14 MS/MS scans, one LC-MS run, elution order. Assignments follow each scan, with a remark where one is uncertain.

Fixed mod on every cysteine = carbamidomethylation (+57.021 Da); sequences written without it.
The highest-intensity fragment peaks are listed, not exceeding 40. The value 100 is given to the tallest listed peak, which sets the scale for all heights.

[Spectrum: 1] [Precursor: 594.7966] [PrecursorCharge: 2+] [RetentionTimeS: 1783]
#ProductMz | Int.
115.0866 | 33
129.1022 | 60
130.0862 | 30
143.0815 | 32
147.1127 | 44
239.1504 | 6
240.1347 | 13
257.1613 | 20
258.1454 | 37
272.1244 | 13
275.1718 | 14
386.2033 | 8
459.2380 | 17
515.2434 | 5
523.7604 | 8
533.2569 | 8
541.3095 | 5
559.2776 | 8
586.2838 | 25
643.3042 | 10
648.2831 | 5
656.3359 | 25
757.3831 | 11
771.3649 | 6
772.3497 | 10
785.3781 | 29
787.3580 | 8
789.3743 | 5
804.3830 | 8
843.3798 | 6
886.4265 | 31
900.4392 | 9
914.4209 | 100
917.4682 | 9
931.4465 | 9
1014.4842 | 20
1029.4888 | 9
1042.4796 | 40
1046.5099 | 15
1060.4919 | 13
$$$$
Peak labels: {"147.1127": "y1", "275.1718": "y2", "533.2569": "y4", "648.2831": "y5", "804.3830": "y6", "917.4682": "y7", "459.2380": "y7++", "1046.5099": "y8", "523.7604": "y8++", "559.2776": "y9++", "143.0815": "b2", "272.1244": "b3", "541.3095": "b5", "656.3359": "b6", "785.3781": "b7", "914.4209": "b8", "1042.4796": "b9", "129.1022": "y1-H2O", "130.0862": "y1-NH3", "257.1613": "y2-H2O", "258.1454": "y2-NH3", "386.2033": "y3-H2O", "515.2434": "y4-H2O", "787.3580": "y6-NH3", "900.4392": "y7-NH3", "1029.4888": "y8-NH3", "115.0866": "a2", "757.3831": "a7", "886.4265": "a8", "1014.4842": "a9", "586.2838": "precursor-NH3++"}
First choice: AAEIRDEEQK
Conf.: 99%

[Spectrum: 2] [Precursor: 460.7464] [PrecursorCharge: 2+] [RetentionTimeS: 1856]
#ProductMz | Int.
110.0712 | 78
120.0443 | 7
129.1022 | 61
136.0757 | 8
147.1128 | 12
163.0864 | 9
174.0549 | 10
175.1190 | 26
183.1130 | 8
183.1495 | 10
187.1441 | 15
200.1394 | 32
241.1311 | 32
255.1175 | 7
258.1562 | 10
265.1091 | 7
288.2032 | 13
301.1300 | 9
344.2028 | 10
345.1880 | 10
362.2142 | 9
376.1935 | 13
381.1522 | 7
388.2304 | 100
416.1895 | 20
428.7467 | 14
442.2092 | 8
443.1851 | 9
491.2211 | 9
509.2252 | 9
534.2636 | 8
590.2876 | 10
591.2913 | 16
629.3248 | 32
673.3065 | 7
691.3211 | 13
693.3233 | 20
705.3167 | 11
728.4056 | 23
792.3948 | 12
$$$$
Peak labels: {"175.1190": "y1", "288.2032": "y2", "693.3233": "y5", "792.3948": "y6", "629.3248": "y5-CH4SO", "428.7467": "precursor-CH4SO++"}
First choice: KVM[Oxidation]EEIR
Conf.: 90%

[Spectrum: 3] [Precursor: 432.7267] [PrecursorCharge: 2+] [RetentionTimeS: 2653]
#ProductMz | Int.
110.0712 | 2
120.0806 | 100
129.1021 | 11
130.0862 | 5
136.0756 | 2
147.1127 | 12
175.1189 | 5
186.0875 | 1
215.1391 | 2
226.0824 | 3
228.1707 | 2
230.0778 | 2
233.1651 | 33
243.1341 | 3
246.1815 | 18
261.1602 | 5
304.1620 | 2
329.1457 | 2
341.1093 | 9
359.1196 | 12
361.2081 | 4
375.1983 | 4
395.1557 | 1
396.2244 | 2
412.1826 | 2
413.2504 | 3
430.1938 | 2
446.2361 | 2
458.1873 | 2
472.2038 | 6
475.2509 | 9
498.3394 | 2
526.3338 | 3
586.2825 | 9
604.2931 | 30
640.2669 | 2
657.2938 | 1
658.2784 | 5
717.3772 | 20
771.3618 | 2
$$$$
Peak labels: {"147.1127": "y1", "246.1815": "y2", "361.2081": "y3", "475.2509": "y4", "604.2931": "y5", "717.3772": "y6", "261.1602": "b2", "129.1021": "y1-H2O", "130.0862": "y1-NH3", "228.1707": "y2-H2O", "586.2825": "y5-H2O", "233.1651": "a2", "215.1391": "int(LE-CO)", "230.0778": "int(ND)", "243.1341": "int(LE)", "329.1457": "int(NDV)", "341.1093": "int(END-H2O)", "359.1196": "int(END)", "458.1873": "int(ENDV)", "472.2038": "int(LEND)", "120.0806": "imm F"}
First choice: FLENDVK
Conf.: 99%

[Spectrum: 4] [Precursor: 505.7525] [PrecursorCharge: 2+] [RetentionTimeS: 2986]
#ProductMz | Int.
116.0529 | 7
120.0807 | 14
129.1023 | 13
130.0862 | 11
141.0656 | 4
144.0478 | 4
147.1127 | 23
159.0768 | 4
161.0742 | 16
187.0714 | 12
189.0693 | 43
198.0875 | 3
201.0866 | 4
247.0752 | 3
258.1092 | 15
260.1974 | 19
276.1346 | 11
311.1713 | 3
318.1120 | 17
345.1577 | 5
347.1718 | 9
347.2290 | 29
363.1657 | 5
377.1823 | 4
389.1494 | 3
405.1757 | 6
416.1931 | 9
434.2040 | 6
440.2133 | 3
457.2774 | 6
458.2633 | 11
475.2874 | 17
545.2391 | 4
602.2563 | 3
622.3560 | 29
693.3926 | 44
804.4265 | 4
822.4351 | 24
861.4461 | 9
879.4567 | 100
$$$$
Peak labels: {"147.1127": "y1", "260.1974": "y2", "347.2290": "y3", "475.2874": "y4", "622.3560": "y5", "693.3926": "y6", "822.4351": "y7", "879.4567": "y8", "189.0693": "b2", "318.1120": "b3", "389.1494": "b4", "129.1023": "y1-H2O", "130.0862": "y1-NH3", "457.2774": "y4-H2O", "458.2633": "y4-NH3", "804.4265": "y7-H2O", "861.4461": "y8-H2O", "161.0742": "a2", "159.0768": "int(GE-CO)", "187.0714": "int(GE)", "201.0866": "int(EA)", "258.1092": "int(GEA)", "276.1346": "int(FQ)", "345.1577": "int(FQS-H2O)", "347.1718": "int(AFQ)", "363.1657": "int(FQS)", "405.1757": "int(GEAF)", "434.2040": "int(AFQS)", "120.0807": "imm F"}
First choice: MGEAFQSIK
Conf.: 99%

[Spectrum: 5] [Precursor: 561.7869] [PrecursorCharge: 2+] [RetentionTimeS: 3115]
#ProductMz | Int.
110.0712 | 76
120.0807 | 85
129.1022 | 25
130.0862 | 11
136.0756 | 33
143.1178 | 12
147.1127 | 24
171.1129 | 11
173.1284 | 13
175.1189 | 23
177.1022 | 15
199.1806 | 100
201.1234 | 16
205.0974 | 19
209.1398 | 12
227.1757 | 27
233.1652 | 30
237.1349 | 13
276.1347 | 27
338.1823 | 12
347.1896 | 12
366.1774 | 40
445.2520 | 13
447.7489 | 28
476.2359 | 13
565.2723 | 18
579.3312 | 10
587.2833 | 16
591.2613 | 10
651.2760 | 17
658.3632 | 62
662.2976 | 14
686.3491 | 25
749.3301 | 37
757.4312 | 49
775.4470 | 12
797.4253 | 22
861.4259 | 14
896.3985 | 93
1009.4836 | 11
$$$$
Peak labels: {"147.1127": "y1", "347.1896": "y3", "476.2359": "y4", "591.2613": "y5", "662.2976": "y6", "749.3301": "y7", "896.3985": "y8", "1009.4836": "y9", "227.1757": "b2", "129.1022": "y1-H2O", "130.0862": "y1-NH3", "199.1806": "a2", "120.0807": "imm F"}
First choice: IIFSADEAEK
Conf.: 99%

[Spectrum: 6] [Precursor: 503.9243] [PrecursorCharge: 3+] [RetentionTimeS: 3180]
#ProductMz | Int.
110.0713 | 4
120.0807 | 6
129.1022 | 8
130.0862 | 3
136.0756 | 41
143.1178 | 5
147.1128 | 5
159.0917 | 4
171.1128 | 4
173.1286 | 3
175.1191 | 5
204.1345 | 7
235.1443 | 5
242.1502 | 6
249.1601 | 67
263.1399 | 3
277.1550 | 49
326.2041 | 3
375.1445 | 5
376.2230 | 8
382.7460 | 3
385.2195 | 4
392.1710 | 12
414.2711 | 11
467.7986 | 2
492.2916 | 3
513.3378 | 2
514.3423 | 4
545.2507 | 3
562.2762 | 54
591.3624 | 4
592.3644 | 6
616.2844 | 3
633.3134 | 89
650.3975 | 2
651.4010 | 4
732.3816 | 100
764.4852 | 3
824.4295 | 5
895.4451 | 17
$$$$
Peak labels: {"147.1128": "y1", "824.4295": "y6", "129.1022": "y1-H2O", "130.0862": "y1-NH3", "173.1286": "a2", "136.0756": "imm Y", "159.0917": "imm W"}
First choice: VTDQEIWEAYKK
Conf.: 60%
Other candidates: none of these - 40%
Probably mixed in: AGIIHVPIGK, charge 2, m/z 502.82; its peaks: y2 204.1345, b3 242.1502, y4 414.2711, b5 492.2916, y5 513.3378, b6 591.3624, y6 650.3975

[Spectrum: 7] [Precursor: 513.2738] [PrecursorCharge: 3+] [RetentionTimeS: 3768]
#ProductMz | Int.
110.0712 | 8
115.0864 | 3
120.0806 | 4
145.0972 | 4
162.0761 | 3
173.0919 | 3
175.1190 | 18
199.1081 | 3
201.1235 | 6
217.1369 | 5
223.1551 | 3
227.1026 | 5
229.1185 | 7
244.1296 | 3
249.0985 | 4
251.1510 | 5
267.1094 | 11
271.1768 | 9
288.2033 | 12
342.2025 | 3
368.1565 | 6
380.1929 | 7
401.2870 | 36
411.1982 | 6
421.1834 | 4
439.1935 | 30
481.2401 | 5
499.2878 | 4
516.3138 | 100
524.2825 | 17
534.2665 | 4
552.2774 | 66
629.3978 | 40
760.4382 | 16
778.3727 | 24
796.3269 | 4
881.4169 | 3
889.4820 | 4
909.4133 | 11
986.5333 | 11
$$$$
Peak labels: {"175.1190": "y1", "288.2033": "y2", "401.2870": "y3", "516.3138": "y4", "629.3978": "y5", "760.4382": "y6", "889.4820": "y7", "986.5333": "y8", "173.0919": "b2", "439.1935": "b4", "552.2774": "b5", "778.3727": "b7", "909.4133": "b8", "271.1768": "y2-NH3", "499.2878": "y4-NH3", "421.1834": "b4-H2O", "534.2665": "b5-H2O", "145.0972": "a2", "411.1982": "a4", "524.2825": "a5", "881.4169": "a8", "199.1081": "int(PE-CO)", "201.1235": "int(ID-CO)", "223.1551": "int(HI-CO)", "227.1026": "int(PE)", "229.1185": "int(ID)", "249.0985": "int(EH-H2O)", "251.1510": "int(HI)", "267.1094": "int(EH)", "342.2025": "int(IDI)", "368.1565": "int(TEH)", "380.1929": "int(EHI)", "481.2401": "int(TEHI)", "110.0712": "imm H"}
First choice: ATEHIPEMIDIIR
Conf.: 99%

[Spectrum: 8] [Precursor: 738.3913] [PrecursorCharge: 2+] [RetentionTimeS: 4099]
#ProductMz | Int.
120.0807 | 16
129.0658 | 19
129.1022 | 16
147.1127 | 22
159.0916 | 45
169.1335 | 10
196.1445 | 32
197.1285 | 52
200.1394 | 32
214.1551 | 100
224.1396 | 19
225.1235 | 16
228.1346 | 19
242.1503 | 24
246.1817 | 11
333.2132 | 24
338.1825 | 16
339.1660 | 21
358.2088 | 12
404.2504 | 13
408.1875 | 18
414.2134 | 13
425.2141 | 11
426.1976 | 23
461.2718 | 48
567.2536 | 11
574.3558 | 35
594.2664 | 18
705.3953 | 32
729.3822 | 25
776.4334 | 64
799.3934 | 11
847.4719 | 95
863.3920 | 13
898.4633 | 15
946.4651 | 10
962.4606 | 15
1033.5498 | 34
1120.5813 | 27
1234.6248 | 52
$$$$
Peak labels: {"147.1127": "y1", "246.1817": "y2", "333.2132": "y3", "404.2504": "y4", "461.2718": "y5", "574.3558": "y6", "705.3953": "y7", "776.4334": "y8", "847.4719": "y9", "1033.5498": "y10", "1120.5813": "y11", "1234.6248": "y12", "242.1503": "b2", "129.1022": "y1-H2O", "224.1396": "b2-H2O", "225.1235": "b2-NH3", "338.1825": "b3-H2O", "339.1660": "b3-NH3", "425.2141": "b4-H2O", "426.1976": "b4-NH3", "214.1551": "a2", "729.3822": "precursor-H2O++", "129.0658": "int(GA)", "200.1394": "int(IN-CO)", "228.1346": "int(IN)", "159.0916": "imm W"}
First choice: QINSWAAMLGASVK
Conf.: 99%

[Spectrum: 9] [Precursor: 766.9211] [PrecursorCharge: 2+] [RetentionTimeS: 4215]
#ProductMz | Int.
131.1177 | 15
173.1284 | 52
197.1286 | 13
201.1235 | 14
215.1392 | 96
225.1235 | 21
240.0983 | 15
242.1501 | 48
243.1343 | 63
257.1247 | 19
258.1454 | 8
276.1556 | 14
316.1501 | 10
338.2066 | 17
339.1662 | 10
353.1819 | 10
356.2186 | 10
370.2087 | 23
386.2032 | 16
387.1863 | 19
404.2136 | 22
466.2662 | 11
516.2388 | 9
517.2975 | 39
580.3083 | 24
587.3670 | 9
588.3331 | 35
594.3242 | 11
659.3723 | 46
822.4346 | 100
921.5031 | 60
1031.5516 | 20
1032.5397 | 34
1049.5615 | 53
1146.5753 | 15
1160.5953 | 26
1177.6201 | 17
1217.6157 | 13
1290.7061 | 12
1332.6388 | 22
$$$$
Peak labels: {"276.1556": "y2", "404.2136": "y3", "517.2975": "y4", "588.3331": "y5", "659.3723": "y6", "822.4346": "y7", "921.5031": "y8", "1049.5615": "y9", "1177.6201": "y10", "1290.7061": "y11", "243.1343": "b2", "356.2186": "b3", "258.1454": "y2-H2O", "386.2032": "y3-H2O", "387.1863": "y3-NH3", "1031.5516": "y9-H2O", "1032.5397": "y9-NH3", "1160.5953": "y10-NH3", "580.3083": "y10-H2O++", "225.1235": "b2-H2O", "338.2066": "b3-H2O", "466.2662": "b4-H2O", "594.3242": "b5-H2O", "215.1392": "a2", "242.1501": "int(LQ)", "257.1247": "int(QQ)", "370.2087": "int(LQQ)"}
First choice: EILQQVYAALQEK
Conf.: 99%

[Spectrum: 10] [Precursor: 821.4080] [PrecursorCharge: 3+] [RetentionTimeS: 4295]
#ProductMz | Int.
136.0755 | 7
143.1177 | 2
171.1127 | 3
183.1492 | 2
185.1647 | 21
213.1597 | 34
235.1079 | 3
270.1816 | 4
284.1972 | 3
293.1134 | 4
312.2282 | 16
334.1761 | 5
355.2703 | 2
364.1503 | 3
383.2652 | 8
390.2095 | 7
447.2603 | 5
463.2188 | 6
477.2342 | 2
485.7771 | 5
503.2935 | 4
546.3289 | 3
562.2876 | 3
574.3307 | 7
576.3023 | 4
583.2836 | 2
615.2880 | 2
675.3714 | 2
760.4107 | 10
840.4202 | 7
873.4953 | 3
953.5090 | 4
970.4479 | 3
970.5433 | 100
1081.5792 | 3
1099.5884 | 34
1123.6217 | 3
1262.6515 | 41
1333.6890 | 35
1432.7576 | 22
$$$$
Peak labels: {"583.2836": "y5", "840.4202": "y8", "953.5090": "y9", "1123.6217": "y11", "1333.6890": "y13-NH3", "136.0755": "imm Y"}
First choice: MCPIETPEGPNIGLIGSLSTYGR
Conf.: 60%
Other candidates: none of these - 40%

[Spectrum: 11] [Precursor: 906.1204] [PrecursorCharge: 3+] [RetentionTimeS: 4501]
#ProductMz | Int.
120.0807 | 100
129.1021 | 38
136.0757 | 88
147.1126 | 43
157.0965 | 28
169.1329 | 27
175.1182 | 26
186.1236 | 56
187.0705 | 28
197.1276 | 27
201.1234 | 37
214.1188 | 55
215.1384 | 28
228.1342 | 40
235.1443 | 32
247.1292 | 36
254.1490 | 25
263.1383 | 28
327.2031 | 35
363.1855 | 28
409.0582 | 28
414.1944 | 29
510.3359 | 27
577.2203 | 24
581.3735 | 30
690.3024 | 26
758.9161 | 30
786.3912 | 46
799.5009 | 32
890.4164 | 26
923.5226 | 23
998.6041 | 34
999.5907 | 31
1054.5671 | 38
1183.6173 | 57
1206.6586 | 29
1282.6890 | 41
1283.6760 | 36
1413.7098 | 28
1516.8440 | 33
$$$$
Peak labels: {"147.1126": "y1", "510.3359": "y4", "581.3735": "y5", "923.5226": "y8", "1054.5671": "y9", "1183.6173": "y10", "1282.6890": "y11", "1413.7098": "y12", "157.0965": "b2", "228.1342": "b3", "414.1944": "b5", "129.1021": "a2", "120.0807": "imm F"}
First choice: VGAADNLAAGQSTFMVEMNEVAHILK
Conf.: 90%

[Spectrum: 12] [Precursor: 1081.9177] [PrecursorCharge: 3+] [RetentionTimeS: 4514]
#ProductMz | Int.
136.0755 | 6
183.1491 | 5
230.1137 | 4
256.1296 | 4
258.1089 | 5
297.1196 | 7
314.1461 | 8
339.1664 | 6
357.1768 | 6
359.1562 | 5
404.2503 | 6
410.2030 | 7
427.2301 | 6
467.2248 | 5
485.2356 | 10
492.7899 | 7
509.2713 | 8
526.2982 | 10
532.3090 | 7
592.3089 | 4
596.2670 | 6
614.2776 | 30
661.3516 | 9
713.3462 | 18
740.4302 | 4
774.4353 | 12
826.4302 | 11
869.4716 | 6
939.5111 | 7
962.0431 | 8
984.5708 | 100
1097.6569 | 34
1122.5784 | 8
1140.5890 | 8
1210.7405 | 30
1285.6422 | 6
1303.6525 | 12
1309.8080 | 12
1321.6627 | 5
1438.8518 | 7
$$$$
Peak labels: {"404.2503": "y4", "532.3090": "y5", "661.3516": "y6", "774.4353": "y7", "984.5708": "y9", "492.7899": "y9++", "1097.6569": "y10", "1210.7405": "y11", "1309.8080": "y12", "1438.8518": "y13", "962.0431": "y18++", "314.1461": "b3", "427.2301": "b4", "526.2982": "b5", "740.4302": "b7", "869.4716": "b8", "1321.6627": "b12", "297.1196": "b3-NH3", "410.2030": "b4-NH3", "509.2713": "b5-NH3", "1140.5890": "b11-H2O", "1303.6525": "b12-H2O", "230.1137": "int(TQ)", "256.1296": "int(PGT)", "258.1089": "int(QE)", "339.1664": "int(QEV-H2O)", "357.1768": "int(QEV)", "359.1562": "int(TQE)", "485.2356": "int(PGTTQ)", "614.2776": "int(PGTTQE)", "136.0755": "imm Y"}
First choice: QGQLVTLESTTYPGTTQEVILPILEQSGLK
Conf.: 99%

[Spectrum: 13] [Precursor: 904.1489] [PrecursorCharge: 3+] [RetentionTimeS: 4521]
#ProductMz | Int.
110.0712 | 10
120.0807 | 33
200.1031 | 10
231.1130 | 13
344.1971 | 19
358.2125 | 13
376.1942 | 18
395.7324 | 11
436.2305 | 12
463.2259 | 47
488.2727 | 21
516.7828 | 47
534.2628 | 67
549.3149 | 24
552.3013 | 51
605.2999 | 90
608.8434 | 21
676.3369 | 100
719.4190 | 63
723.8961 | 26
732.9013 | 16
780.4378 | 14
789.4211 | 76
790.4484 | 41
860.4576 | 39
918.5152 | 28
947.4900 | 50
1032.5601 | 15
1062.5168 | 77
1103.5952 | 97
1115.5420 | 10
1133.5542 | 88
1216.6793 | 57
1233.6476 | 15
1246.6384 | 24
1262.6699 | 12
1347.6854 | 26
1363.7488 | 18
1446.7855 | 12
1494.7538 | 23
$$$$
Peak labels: {"376.1942": "y3", "463.2259": "y4", "534.2628": "y5", "605.2999": "y6", "676.3369": "y7", "789.4211": "y8", "860.4576": "y9", "947.4900": "y10", "1062.5168": "y11", "1133.5542": "y12", "1246.6384": "y13", "1347.6854": "y14", "1494.7538": "y15", "436.2305": "b4", "549.3149": "b5", "719.4190": "b7", "395.7324": "b8++", "918.5152": "b9", "488.2727": "b10++", "1032.5601": "b11", "516.7828": "b11++", "1103.5952": "b12", "552.3013": "b12++", "1216.6793": "b13", "608.8434": "b13++", "1363.7488": "b14", "732.9013": "b15++", "1115.5420": "y12-H2O", "1446.7855": "b15-H2O", "723.8961": "b15-H2O++", "780.4378": "b16-H2O++", "200.1031": "int(AQ)", "110.0712": "imm H", "120.0807": "imm F"}
First choice: HLNALGIAQGGAIFTLADSALAAASNSR
Conf.: 99%

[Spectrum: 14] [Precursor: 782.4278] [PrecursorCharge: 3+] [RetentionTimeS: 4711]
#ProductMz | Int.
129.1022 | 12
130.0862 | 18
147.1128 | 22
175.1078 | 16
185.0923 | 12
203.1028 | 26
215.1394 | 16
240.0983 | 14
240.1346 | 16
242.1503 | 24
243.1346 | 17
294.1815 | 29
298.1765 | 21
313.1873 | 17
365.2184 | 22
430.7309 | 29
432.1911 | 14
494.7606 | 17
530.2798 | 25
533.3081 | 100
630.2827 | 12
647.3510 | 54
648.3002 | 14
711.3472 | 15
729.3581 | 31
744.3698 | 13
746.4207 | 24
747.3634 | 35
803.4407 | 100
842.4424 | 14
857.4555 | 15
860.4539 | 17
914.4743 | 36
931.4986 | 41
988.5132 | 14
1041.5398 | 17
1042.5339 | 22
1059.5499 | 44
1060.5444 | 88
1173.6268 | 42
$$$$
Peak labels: {"147.1128": "y1", "294.1815": "y2", "365.2184": "y3", "533.3081": "y5", "647.3510": "y6", "746.4207": "y7", "803.4407": "y8", "931.4986": "y9", "1060.5444": "y10", "1173.6268": "y11", "203.1028": "b2", "648.3002": "b6", "747.3634": "b7", "860.4539": "b8", "988.5132": "b9", "1059.5499": "b10", "129.1022": "y1-H2O", "130.0862": "y1-NH3", "914.4743": "y9-NH3", "185.0923": "b2-H2O", "298.1765": "b3-H2O", "729.3581": "b7-H2O", "842.4424": "b8-H2O", "1041.5398": "b10-H2O", "175.1078": "a2", "215.1394": "int(TI)", "240.1346": "int(PAA)", "242.1503": "int(LQ)", "243.1346": "int(LE)", "313.1873": "int(LQA)", "432.1911": "int(TCAV)", "1042.5339": "b10-H2O isotope"}
First choice: TTITCAVLQALLEQGVNPAAFK
Conf.: 90%

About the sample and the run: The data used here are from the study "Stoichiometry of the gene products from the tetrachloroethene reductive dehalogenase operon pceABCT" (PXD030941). Sampled organism(s): Dehalobacter restrictus. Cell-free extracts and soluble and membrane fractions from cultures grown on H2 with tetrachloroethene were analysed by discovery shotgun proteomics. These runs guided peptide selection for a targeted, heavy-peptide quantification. Peptides were produced with trypsin as the protease. Acquired on Orbitrap Exploris 480 with HCD.